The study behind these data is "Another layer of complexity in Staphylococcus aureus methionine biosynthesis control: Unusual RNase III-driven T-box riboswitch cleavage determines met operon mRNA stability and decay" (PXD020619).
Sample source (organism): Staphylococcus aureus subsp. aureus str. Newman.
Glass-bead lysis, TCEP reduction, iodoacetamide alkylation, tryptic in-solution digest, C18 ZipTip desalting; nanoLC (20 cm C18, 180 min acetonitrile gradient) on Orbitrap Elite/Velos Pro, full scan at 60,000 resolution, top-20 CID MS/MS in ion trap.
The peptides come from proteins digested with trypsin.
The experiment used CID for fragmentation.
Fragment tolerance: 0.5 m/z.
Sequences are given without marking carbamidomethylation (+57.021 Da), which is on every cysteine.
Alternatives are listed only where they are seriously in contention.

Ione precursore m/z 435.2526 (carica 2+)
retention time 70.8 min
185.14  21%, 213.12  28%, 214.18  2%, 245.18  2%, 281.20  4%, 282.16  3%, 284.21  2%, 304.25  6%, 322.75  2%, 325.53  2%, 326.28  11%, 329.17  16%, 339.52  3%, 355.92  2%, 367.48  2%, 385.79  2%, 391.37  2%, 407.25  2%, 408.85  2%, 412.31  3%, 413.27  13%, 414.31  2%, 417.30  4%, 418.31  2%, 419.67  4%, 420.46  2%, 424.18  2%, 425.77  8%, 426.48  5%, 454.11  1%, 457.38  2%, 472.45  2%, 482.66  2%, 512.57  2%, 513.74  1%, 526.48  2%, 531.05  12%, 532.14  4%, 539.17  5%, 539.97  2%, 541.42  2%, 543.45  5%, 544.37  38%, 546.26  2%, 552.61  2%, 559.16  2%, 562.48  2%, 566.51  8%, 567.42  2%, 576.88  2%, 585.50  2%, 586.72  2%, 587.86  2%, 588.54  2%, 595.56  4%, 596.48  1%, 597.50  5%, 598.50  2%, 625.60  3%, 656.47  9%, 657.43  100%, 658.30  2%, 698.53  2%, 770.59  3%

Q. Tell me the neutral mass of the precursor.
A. Neutral mass = 2 × (m/z − 1.00728) = 868.491 Da.

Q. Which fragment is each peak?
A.
185.14 y1 +R(+10.01)
413.27 y3 +MP
544.37 y4 +M
657.43 y5 +I
329.17 y5++
770.59 y6 +L
213.12 b2 +VL
326.28 b3 +I
457.38 b4 +M
414.31 y3 isotope
658.30 y5 isotope

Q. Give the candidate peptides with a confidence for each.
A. VLIMMPR(+10.01) (prob. 99%)

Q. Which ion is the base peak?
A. For m/z 657.43, the assignment is y5: the last 5 residues (IMMPR), charge 1+.

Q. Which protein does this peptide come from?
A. Putative long chain fatty acid-CoA ligase VraA (NWMN_2506, A0A0H3KAL4), residues 76 to 82.

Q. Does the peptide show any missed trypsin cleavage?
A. No site was missed.